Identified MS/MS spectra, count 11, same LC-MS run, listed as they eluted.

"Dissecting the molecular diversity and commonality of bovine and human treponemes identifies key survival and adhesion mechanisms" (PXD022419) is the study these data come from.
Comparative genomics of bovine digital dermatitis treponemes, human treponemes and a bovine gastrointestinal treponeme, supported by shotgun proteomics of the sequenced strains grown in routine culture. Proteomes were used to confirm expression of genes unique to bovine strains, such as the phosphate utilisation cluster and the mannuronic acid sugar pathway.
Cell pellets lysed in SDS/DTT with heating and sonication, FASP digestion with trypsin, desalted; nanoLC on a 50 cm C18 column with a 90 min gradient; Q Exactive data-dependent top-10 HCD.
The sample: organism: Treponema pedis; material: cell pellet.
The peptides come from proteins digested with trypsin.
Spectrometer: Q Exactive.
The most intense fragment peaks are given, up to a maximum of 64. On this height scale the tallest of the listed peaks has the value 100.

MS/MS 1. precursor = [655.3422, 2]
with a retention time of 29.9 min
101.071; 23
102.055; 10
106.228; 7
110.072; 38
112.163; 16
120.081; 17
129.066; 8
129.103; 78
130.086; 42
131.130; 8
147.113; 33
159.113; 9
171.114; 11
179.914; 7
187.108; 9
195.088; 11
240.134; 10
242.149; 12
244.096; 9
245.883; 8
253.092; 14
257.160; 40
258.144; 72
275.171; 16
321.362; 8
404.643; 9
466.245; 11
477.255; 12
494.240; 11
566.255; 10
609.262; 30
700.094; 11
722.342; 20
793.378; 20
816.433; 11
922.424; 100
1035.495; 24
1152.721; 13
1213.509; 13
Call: LGEGHDIAEIQK
Conf.: high, 99%
Mods: none
Residues whose order the peaks leave open: L1-G2, E3-G4
Annotated peaks:
101.071; 23 "imm Q"
102.055; 10 "imm E"
106.228; 7 "n/a"
110.072; 38 "imm H"
112.163; 16 "n/a"
120.081; 17 "n/a"
129.066; 8 "n/a"
129.103; 78 "y1-H2O+"
130.086; 42 "y1-NH3+"
131.130; 8 "n/a"
147.113; 33 "y1+"
159.113; 9 "n/a"
171.114; 11 "b2+"
179.914; 7 "n/a"
187.108; 9 "n/a"
195.088; 11 "int(GH)"
240.134; 10 "n/a"
242.149; 12 "int(IQ)"
244.096; 9 "n/a"
245.883; 8 "n/a"
253.092; 14 "int(HD)"
257.160; 40 "y2-H2O+"
258.144; 72 "y2-NH3+"
275.171; 16 "y2+"
321.362; 8 "n/a"
404.643; 9 "n/a"
466.245; 11 "n/a"
477.255; 12 "y8++"
494.240; 11 "b5+"
566.255; 10 "n/a"
609.262; 30 "b6+"
700.094; 11 "n/a"
722.342; 20 "b7+"
793.378; 20 "b8+"
816.433; 11 "y7+"
922.424; 100 "b9+"
1035.495; 24 "b10+"
1152.721; 13 "n/a"
1213.509; 13 "n/a"

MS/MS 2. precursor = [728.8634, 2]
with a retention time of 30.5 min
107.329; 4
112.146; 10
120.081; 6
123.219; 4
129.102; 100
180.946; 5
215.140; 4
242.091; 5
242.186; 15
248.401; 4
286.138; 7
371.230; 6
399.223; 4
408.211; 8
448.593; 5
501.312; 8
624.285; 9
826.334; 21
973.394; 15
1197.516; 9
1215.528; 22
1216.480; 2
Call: LKELFSDSESSSK
Conf.: high, 99%
Mods: none
Residues whose order the peaks leave open: L1-K2, S6-D7, S8-E9, S10-K13
Annotated peaks:
107.329; 4 "n/a"
112.146; 10 "n/a"
120.081; 6 "imm F"
123.219; 4 "n/a"
129.102; 100 "y1-H2O+"
180.946; 5 "n/a"
215.140; 4 "n/a"
242.091; 5 "n/a"
242.186; 15 "b2+"
248.401; 4 "n/a"
286.138; 7 "n/a"
371.230; 6 "b3+"
399.223; 4 "n/a"
408.211; 8 "y4+"
448.593; 5 "n/a"
501.312; 8 "n/a"
624.285; 9 "y6+"
826.334; 21 "y8+"
973.394; 15 "y9+"
1197.516; 9 "y11-H2O+"
1215.528; 22 "y11+"
1216.480; 2 "n/a"

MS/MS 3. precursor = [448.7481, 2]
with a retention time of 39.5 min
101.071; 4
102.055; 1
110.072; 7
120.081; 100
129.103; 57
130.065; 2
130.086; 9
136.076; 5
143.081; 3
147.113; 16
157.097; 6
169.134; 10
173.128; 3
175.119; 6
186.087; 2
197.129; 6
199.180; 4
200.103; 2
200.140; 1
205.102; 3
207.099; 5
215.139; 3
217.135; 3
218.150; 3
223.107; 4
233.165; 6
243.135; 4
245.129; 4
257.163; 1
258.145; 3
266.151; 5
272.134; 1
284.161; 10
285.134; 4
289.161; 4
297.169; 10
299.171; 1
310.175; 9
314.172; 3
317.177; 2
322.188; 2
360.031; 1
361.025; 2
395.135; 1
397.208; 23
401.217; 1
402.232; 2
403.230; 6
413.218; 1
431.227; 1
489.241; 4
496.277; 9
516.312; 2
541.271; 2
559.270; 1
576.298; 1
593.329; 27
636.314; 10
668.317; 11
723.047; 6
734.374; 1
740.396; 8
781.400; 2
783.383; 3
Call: GVFPVSYK
Conf.: high, 99%
Mods: none
Residues whose order the peaks leave open: G1-V2
Annotated peaks:
101.071; 4 "n/a"
102.055; 1 "n/a"
110.072; 7 "n/a"
120.081; 100 "imm F"
129.103; 57 "a2+"
130.065; 2 "n/a"
130.086; 9 "y1-NH3+"
136.076; 5 "imm Y"
143.081; 3 "n/a"
147.113; 16 "y1+"
157.097; 6 "b2+"
169.134; 10 "int(PV-CO)"
173.128; 3 "n/a"
175.119; 6 "n/a"
186.087; 2 "n/a"
197.129; 6 "int(PV)"
199.180; 4 "n/a"
200.103; 2 "n/a"
200.140; 1 "n/a"
205.102; 3 "n/a"
207.099; 5 "n/a"
215.139; 3 "n/a"
217.135; 3 "int(FP-CO)"
218.150; 3 "n/a"
223.107; 4 "n/a"
233.165; 6 "n/a"
243.135; 4 "n/a"
245.129; 4 "int(FP)"
257.163; 1 "n/a"
258.145; 3 "n/a"
266.151; 5 "int(PVS-H2O)"
272.134; 1 "n/a"
284.161; 10 "int(PVS)"
285.134; 4 "n/a"
289.161; 4 "n/a"
297.169; 10 "y5++"
299.171; 1 "n/a"
310.175; 9 "y2+"
314.172; 3 "n/a"
317.177; 2 "n/a"
322.188; 2 "n/a"
360.031; 1 "n/a"
361.025; 2 "n/a"
395.135; 1 "n/a"
397.208; 23 "y3+"
401.217; 1 "b4+"
402.232; 2 "n/a"
403.230; 6 "n/a"
413.218; 1 "n/a"
431.227; 1 "int(FPVS)"
489.241; 4 "n/a"
496.277; 9 "y4+"
516.312; 2 "n/a"
541.271; 2 "n/a"
559.270; 1 "n/a"
576.298; 1 "y5-NH3+"
593.329; 27 "y5+"
636.314; 10 "n/a"
668.317; 11 "n/a"
723.047; 6 "n/a"
734.374; 1 "n/a"
740.396; 8 "y6+"
781.400; 2 "n/a"
783.383; 3 "n/a"

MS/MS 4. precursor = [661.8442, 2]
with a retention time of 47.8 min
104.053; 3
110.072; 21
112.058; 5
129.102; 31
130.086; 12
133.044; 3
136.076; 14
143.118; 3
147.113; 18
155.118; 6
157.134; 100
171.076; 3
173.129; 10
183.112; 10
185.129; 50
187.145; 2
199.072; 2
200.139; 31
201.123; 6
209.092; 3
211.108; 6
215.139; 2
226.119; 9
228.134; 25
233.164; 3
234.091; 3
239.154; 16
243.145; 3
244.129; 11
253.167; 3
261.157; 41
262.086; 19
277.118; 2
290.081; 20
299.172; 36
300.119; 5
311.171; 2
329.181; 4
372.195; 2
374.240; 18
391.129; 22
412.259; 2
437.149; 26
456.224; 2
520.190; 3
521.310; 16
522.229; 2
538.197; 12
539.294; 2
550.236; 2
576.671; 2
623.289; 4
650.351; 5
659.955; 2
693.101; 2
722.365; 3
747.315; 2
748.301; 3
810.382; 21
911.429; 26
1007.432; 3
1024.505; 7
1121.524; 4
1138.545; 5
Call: ALNLTC[Carbamidomethyl]EFINK
Conf.: high, 99%
Mods: carbamidomethylation on C6
Residues whose order the peaks leave open: A1-L2
Annotated peaks:
104.053; 3 "n/a"
110.072; 21 "n/a"
112.058; 5 "n/a"
129.102; 31 "y1-H2O+"
130.086; 12 "y1-NH3+"
133.044; 3 "imm C(cam)"
136.076; 14 "n/a"
143.118; 3 "n/a"
147.113; 18 "y1+"
155.118; 6 "n/a"
157.134; 100 "a2+"
171.076; 3 "n/a"
173.129; 10 "n/a"
183.112; 10 "n/a"
185.129; 50 "b2+"
187.145; 2 "int(LT-CO)"
199.072; 2 "n/a"
200.139; 31 "int(LN-CO)"
201.123; 6 "n/a"
209.092; 3 "n/a"
211.108; 6 "n/a"
215.139; 2 "int(LT)"
226.119; 9 "n/a"
228.134; 25 "int(LN)"
233.164; 3 "n/a"
234.091; 3 "int(TC[Carbamidomethyl]-CO)"
239.154; 16 "n/a"
243.145; 3 "y2-H2O+"
244.129; 11 "y2-NH3+"
253.167; 3 "n/a"
261.157; 41 "y2+"
262.086; 19 "int(TC[Carbamidomethyl])"
277.118; 2 "int(EF)"
290.081; 20 "int(C[Carbamidomethyl]E)"
299.172; 36 "b3+"
300.119; 5 "n/a"
311.171; 2 "int(NLT-H2O)"
329.181; 4 "int(NLT)"
372.195; 2 "n/a"
374.240; 18 "y3+"
391.129; 22 "int(TC[Carbamidomethyl]E)"
412.259; 2 "b4+"
437.149; 26 "int(C[Carbamidomethyl]EF)"
456.224; 2 "n/a"
520.190; 3 "n/a"
521.310; 16 "y4+"
522.229; 2 "n/a"
538.197; 12 "int(TC[Carbamidomethyl]EF)"
539.294; 2 "n/a"
550.236; 2 "int(C[Carbamidomethyl]EFI)"
576.671; 2 "n/a"
623.289; 4 "n/a"
650.351; 5 "y5+"
659.955; 2 "n/a"
693.101; 2 "n/a"
722.365; 3 "n/a"
747.315; 2 "n/a"
748.301; 3 "n/a"
810.382; 21 "y6+"
911.429; 26 "y7+"
1007.432; 3 "n/a"
1024.505; 7 "y8+"
1121.524; 4 "y9-NH3+"
1138.545; 5 "n/a"

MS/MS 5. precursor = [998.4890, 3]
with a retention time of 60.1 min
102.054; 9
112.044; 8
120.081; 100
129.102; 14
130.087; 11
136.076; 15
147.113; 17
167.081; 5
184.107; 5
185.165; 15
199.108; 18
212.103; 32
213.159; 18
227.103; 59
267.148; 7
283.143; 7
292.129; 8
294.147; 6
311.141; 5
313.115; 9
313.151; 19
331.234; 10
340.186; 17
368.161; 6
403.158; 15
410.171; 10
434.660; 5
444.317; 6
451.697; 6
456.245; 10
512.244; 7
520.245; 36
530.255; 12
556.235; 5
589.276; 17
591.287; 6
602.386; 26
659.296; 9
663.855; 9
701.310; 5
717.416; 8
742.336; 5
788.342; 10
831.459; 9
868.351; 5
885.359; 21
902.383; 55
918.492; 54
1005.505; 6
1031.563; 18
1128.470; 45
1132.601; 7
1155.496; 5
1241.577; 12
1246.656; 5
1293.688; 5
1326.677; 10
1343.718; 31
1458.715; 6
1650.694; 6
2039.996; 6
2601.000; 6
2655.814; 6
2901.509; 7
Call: NSEKAEENPELFFDPNTLSNDGTIALK
Conf.: high, 99%
Mods: none
Residues whose order the peaks leave open: N1-A5, P9-E10, G22-T23, A25-L26
Annotated peaks:
102.054; 9 "imm E"
112.044; 8 "n/a"
120.081; 100 "imm F"
129.102; 14 "y1-H2O+"
130.087; 11 "y1-NH3+"
136.076; 15 "n/a"
147.113; 17 "y1+"
167.081; 5 "n/a"
184.107; 5 "int(NP-CO)"
185.165; 15 "n/a"
199.108; 18 "int(PE-CO)"
212.103; 32 "int(NP)"
213.159; 18 "n/a"
227.103; 59 "int(PE)"
267.148; 7 "n/a"
283.143; 7 "n/a"
292.129; 8 "n/a"
294.147; 6 "n/a"
311.141; 5 "n/a"
313.115; 9 "b3-H2O+"
313.151; 19 "int(PNT)"
331.234; 10 "y3+"
340.186; 17 "int(PEL)"
368.161; 6 "n/a"
403.158; 15 "n/a"
410.171; 10 "int(FFD)"
434.660; 5 "n/a"
444.317; 6 "y4+"
451.697; 6 "b8++"
456.245; 10 "n/a"
512.244; 7 "b5-H2O+"
520.245; 36 "n/a"
530.255; 12 "b5+"
556.235; 5 "b10-NH3++"
589.276; 17 "n/a"
591.287; 6 "n/a"
602.386; 26 "y6+"
659.296; 9 "b6+"
663.855; 9 "y13-NH3++"
701.310; 5 "n/a"
717.416; 8 "y7+"
742.336; 5 "n/a"
788.342; 10 "b7+"
831.459; 9 "y8+"
868.351; 5 "n/a"
885.359; 21 "b8-NH3+"
902.383; 55 "b8+"
918.492; 54 "y9+"
1005.505; 6 "n/a"
1031.563; 18 "y10+"
1128.470; 45 "b10+"
1132.601; 7 "y11+"
1155.496; 5 "n/a"
1241.577; 12 "b11+"
1246.656; 5 "y12+"
1293.688; 5 "n/a"
1326.677; 10 "y13-NH3+"
1343.718; 31 "y13+"
1458.715; 6 "y14+"
1650.694; 6 "n/a"
2039.996; 6 "n/a"
2601.000; 6 "n/a"
2655.814; 6 "n/a"
2901.509; 7 "n/a"

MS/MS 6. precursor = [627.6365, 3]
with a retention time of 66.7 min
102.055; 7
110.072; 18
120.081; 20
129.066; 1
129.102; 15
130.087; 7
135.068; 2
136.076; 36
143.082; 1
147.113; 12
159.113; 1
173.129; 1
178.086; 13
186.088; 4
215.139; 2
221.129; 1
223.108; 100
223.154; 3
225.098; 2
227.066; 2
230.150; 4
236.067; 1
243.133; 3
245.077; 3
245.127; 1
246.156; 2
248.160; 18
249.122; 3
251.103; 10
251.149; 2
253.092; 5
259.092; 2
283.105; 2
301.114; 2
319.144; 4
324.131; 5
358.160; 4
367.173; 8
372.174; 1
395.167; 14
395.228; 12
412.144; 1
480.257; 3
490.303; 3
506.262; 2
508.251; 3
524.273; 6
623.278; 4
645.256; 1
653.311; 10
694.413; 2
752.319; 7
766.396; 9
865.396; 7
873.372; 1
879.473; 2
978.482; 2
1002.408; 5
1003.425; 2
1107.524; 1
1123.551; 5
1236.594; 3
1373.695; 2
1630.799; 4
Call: SYAADHIDEIIEEFTK
Conf.: high, 99%
Mods: none
Residues whose order the peaks leave open: S1-Y2, A3-D5
Annotated peaks:
102.055; 7 "imm E"
110.072; 18 "imm H"
120.081; 20 "imm F"
129.066; 1 "n/a"
129.102; 15 "y1-H2O+"
130.087; 7 "y1-NH3+"
135.068; 2 "n/a"
136.076; 36 "imm Y"
143.082; 1 "int(AA)"
147.113; 12 "y1+"
159.113; 1 "n/a"
173.129; 1 "n/a"
178.086; 13 "n/a"
186.088; 4 "n/a"
215.139; 2 "int(EI-CO)"
221.129; 1 "int(FT-CO)"
223.108; 100 "a2+"
223.154; 3 "int(HI-CO)"
225.098; 2 "int(DH-CO)"
227.066; 2 "int(DE-H2O)"
230.150; 4 "y2-H2O+"
236.067; 1 "n/a"
243.133; 3 "int(EI)"
245.077; 3 "int(DE)"
245.127; 1 "n/a"
246.156; 2 "n/a"
248.160; 18 "y2+"
249.122; 3 "int(FT)"
251.103; 10 "b2+"
251.149; 2 "int(HI)"
253.092; 5 "int(DH)"
259.092; 2 "int(EE)"
283.105; 2 "n/a"
301.114; 2 "n/a"
319.144; 4 "n/a"
324.131; 5 "int(ADH)"
358.160; 4 "int(IDE)"
367.173; 8 "n/a"
372.174; 1 "int(IEE)"
395.167; 14 "int(AADH)"
395.228; 12 "y3+"
412.144; 1 "n/a"
480.257; 3 "n/a"
490.303; 3 "n/a"
506.262; 2 "y4-H2O+"
508.251; 3 "n/a"
524.273; 6 "y4+"
623.278; 4 "n/a"
645.256; 1 "b6+"
653.311; 10 "y5+"
694.413; 2 "n/a"
752.319; 7 "n/a"
766.396; 9 "y6+"
865.396; 7 "n/a"
873.372; 1 "b8+"
879.473; 2 "y7+"
978.482; 2 "n/a"
1002.408; 5 "b9+"
1003.425; 2 "n/a"
1107.524; 1 "n/a"
1123.551; 5 "y9+"
1236.594; 3 "n/a"
1373.695; 2 "y11+"
1630.799; 4 "y14+"

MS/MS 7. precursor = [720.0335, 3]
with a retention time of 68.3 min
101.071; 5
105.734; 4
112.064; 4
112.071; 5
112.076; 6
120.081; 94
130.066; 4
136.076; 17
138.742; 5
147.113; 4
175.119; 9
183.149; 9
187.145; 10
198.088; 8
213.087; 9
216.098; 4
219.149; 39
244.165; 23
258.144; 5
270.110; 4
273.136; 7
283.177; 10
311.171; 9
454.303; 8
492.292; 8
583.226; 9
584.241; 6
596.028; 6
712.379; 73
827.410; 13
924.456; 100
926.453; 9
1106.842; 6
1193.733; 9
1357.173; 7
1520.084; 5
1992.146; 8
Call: GGTIFASGSLETLPDGYGFLR
Conf.: fairly high, 90%
Mods: none
Residues whose order the peaks leave open: G1-T3, I4-L13, G16-Y17, G18-L20
Annotated peaks:
101.071; 5 "n/a"
105.734; 4 "n/a"
112.064; 4 "n/a"
112.071; 5 "n/a"
112.076; 6 "n/a"
120.081; 94 "imm F"
130.066; 4 "n/a"
136.076; 17 "imm Y"
138.742; 5 "n/a"
147.113; 4 "n/a"
175.119; 9 "y1+"
183.149; 9 "n/a"
187.145; 10 "n/a"
198.088; 8 "b3-H2O+"
213.087; 9 "int(PD)"
216.098; 4 "b3+"
219.149; 39 "n/a"
244.165; 23 "n/a"
258.144; 5 "int(GSL)"
270.110; 4 "int(PDG)"
273.136; 7 "n/a"
283.177; 10 "n/a"
311.171; 9 "b4-H2O+"
454.303; 8 "n/a"
492.292; 8 "y4+"
583.226; 9 "n/a"
584.241; 6 "n/a"
596.028; 6 "n/a"
712.379; 73 "y6+"
827.410; 13 "y7+"
924.456; 100 "y8+"
926.453; 9 "n/a"
1106.842; 6 "n/a"
1193.733; 9 "n/a"
1357.173; 7 "n/a"
1520.084; 5 "n/a"
1992.146; 8 "n/a"

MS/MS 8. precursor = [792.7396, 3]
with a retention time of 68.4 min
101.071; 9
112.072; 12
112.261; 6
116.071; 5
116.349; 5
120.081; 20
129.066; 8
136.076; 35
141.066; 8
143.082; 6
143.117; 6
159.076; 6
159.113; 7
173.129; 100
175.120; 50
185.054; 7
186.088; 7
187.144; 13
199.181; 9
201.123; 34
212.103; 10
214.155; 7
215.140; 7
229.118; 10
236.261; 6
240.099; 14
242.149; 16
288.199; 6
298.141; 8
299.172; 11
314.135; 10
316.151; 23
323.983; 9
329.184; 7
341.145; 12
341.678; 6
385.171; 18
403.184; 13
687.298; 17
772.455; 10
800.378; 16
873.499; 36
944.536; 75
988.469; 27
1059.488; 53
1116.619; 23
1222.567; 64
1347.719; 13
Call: SLDSIQLLANVYASTIGC[Carbamidomethyl]SHAR
Conf.: fairly high, 90%
Mods: carbamidomethylation on C18
Residues whose order the peaks leave open: S1-L2, I5-V11, S14-T15, G17-A21
Annotated peaks:
101.071; 9 "imm Q"
112.072; 12 "n/a"
112.261; 6 "n/a"
116.071; 5 "n/a"
116.349; 5 "n/a"
120.081; 20 "n/a"
129.066; 8 "n/a"
136.076; 35 "imm Y"
141.066; 8 "int(AS-H2O)"
143.082; 6 "n/a"
143.117; 6 "n/a"
159.076; 6 "int(AS)"
159.113; 7 "n/a"
173.129; 100 "a2+"
175.120; 50 "y1+"
185.054; 7 "n/a"
186.088; 7 "int(AN)"
187.144; 13 "int(TI-CO)"
199.181; 9 "n/a"
201.123; 34 "b2+"
212.103; 10 "n/a"
214.155; 7 "int(IQ-CO)"
215.140; 7 "int(TI)"
229.118; 10 "int(LD)"
236.261; 6 "n/a"
240.099; 14 "n/a"
242.149; 16 "int(IQ)"
288.199; 6 "n/a"
298.141; 8 "b3-H2O+"
299.172; 11 "int(LAN)"
314.135; 10 "n/a"
316.151; 23 "b3+"
323.983; 9 "n/a"
329.184; 7 "int(SIQ)"
341.145; 12 "n/a"
341.678; 6 "n/a"
385.171; 18 "b4-H2O+"
403.184; 13 "b4+"
687.298; 17 "y6+"
772.455; 10 "n/a"
800.378; 16 "y7+"
873.499; 36 "n/a"
944.536; 75 "n/a"
988.469; 27 "y9+"
1059.488; 53 "y10+"
1116.619; 23 "n/a"
1222.567; 64 "y11+"
1347.719; 13 "n/a"

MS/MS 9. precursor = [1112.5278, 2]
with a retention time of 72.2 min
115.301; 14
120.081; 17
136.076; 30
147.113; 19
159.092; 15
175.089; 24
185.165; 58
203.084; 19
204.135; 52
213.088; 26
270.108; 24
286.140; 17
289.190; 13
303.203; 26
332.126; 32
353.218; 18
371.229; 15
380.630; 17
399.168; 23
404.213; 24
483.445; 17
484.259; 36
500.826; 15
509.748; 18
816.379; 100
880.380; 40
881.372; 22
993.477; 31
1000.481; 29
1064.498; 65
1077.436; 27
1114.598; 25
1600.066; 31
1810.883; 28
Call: MAEFGPDWIIALGGGSAM[Oxidation]DAAK
Conf.: fairly high, 90%
Mods: oxidation on M18
Residues whose order the peaks leave open: M1-A2, F4-I10, A11-L12, G13-M18
Annotated peaks:
115.301; 14 "n/a"
120.081; 17 "imm F"
136.076; 30 "n/a"
147.113; 19 "y1+"
159.092; 15 "imm W"
175.089; 24 "a2+"
185.165; 58 "n/a"
203.084; 19 "b2+"
204.135; 52 "n/a"
213.088; 26 "n/a"
270.108; 24 "int(GPD)"
286.140; 17 "n/a"
289.190; 13 "y3+"
303.203; 26 "n/a"
332.126; 32 "b3+"
353.218; 18 "n/a"
371.229; 15 "n/a"
380.630; 17 "n/a"
399.168; 23 "int(PDW)"
404.213; 24 "y4+"
483.445; 17 "n/a"
484.259; 36 "n/a"
500.826; 15 "n/a"
509.748; 18 "n/a"
816.379; 100 "y10-CH4SO+"
880.380; 40 "y10+"
881.372; 22 "n/a"
993.477; 31 "n/a"
1000.481; 29 "n/a"
1064.498; 65 "y12+"
1077.436; 27 "n/a"
1114.598; 25 "n/a"
1600.066; 31 "n/a"
1810.883; 28 "n/a"

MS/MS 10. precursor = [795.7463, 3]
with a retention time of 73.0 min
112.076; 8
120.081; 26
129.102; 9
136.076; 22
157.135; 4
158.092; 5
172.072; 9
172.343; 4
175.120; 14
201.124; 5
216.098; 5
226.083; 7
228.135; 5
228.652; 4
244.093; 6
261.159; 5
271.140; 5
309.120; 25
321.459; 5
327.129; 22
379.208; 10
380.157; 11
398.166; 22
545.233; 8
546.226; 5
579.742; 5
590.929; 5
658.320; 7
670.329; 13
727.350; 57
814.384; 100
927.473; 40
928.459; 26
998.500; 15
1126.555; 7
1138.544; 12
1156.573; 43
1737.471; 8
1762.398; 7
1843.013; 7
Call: ENTAFLIGVGNLGTALSGYQGFR
Conf.: fairly high, 90%
Mods: none
Residues whose order the peaks leave open: E1-N2, T3-L12, G13-T14, Y19-Q20, G21-F22
Annotated peaks:
112.076; 8 "n/a"
120.081; 26 "imm F"
129.102; 9 "n/a"
136.076; 22 "imm Y"
157.135; 4 "n/a"
158.092; 5 "y1-NH3+"
172.072; 9 "int(GN)"
172.343; 4 "n/a"
175.120; 14 "y1+"
201.124; 5 "int(LS)"
216.098; 5 "a2+"
226.083; 7 "b2-H2O+"
228.135; 5 "int(NL)"
228.652; 4 "n/a"
244.093; 6 "b2+"
261.159; 5 "int(FL)"
271.140; 5 "int(VGN)"
309.120; 25 "n/a"
321.459; 5 "n/a"
327.129; 22 "b3-H2O+"
379.208; 10 "y3+"
380.157; 11 "n/a"
398.166; 22 "b4-H2O+"
545.233; 8 "b5-H2O+"
546.226; 5 "b5-NH3+"
579.742; 5 "n/a"
590.929; 5 "n/a"
658.320; 7 "b6-H2O+"
670.329; 13 "y5+"
727.350; 57 "y6+"
814.384; 100 "y7+"
927.473; 40 "y8+"
928.459; 26 "n/a"
998.500; 15 "y9+"
1126.555; 7 "n/a"
1138.544; 12 "n/a"
1156.573; 43 "y11+"
1737.471; 8 "n/a"
1762.398; 7 "n/a"
1843.013; 7 "n/a"

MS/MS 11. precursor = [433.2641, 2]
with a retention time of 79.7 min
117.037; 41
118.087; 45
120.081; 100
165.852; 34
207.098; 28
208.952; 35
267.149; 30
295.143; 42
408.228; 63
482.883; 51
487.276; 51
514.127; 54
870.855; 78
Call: FFLLQVV
Conf.: fairly high, 90%
Mods: none
Residues whose order the peaks leave open: L4-V6
Annotated peaks:
117.037; 41 "n/a"
118.087; 45 "y1+"
120.081; 100 "imm F"
165.852; 34 "n/a"
207.098; 28 "n/a"
208.952; 35 "n/a"
267.149; 30 "a2+"
295.143; 42 "b2+"
408.228; 63 "b3+"
482.883; 51 "n/a"
487.276; 51 "n/a"
514.127; 54 "n/a"
870.855; 78 "n/a"